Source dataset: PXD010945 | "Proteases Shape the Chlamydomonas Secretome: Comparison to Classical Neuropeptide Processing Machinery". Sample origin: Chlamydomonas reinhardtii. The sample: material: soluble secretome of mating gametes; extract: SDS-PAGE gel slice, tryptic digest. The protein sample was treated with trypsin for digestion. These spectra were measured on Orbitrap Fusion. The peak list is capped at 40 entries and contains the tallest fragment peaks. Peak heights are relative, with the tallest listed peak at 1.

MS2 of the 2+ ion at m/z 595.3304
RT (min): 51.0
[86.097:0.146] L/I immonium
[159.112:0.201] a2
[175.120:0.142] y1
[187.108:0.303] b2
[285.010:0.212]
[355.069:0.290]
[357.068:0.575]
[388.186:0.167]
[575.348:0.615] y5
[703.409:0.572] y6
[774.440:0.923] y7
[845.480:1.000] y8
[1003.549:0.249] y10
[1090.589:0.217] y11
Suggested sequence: VSGTAAQSLVTR
Assignment confidence: confident, 99%
Theoretical neutral mass: 1188.6463 Da
Precursor error: -0.0 ppm
Matched intensity: 78%
Backbone bonds with an ion: 7 of 11
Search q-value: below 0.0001
Species: Chlamydomonas reinhardtii